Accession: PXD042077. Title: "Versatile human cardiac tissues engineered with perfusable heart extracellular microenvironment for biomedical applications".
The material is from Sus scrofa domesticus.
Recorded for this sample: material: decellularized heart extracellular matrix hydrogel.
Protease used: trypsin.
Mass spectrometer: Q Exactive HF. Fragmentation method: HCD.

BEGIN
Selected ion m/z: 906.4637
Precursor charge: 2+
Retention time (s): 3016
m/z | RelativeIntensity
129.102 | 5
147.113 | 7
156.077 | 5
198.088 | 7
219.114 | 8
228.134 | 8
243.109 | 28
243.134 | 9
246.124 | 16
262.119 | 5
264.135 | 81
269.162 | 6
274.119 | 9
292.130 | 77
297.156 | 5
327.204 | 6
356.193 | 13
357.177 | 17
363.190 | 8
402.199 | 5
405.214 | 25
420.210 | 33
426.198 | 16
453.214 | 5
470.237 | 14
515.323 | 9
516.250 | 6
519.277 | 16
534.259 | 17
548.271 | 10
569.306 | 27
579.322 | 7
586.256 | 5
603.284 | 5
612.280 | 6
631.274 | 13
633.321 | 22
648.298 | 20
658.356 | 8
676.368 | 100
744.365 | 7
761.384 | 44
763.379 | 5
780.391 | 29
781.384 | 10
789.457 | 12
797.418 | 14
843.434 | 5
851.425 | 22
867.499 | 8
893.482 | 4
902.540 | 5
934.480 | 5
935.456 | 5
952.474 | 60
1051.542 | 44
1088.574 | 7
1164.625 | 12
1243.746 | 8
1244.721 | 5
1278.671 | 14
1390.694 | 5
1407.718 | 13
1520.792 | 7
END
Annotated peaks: 147.11 = y1 +K | 363.19 = y3 +SE | 420.21 = y4 +G | 519.28 = y5 +V | 633.32 = y6 +N | 780.39 = y7 +F | 851.43 = y8 +A | 952.47 = y9 +T | 1051.54 = y10 +V | 1164.63 = y11 +L | 1278.67 = y12 +N | 1407.72 = y13 +E | 1520.79 = y14 +L | 292.13 = b2 +(+57.02)-SF | 405.21 = b3 +L | 534.26 = b4 +E | 648.30 = b5 +N | 761.38 = b6 +L | 129.10 = y1-H2O | 402.20 = y4-H2O | 935.46 = y9-NH3 | 1390.69 = y13-NH3 | 274.12 = b2-H2O | 516.25 = b4-H2O | 631.27 = b5-NH3 | 744.37 = b6-NH3 | 843.43 = b7-NH3 | 264.14 = a2 | 219.11 = int AF | 228.13 = int NL | 243.13 = int LE | 262.12 = int FN | 327.20 = int NLV | 357.18 = int LEN
Sequences that fit:
1. (+57.02)-SFLENLVTAFNVGSEK: 0.55
2. something unlisted: 0.45
Observed mass: 1810.913 Da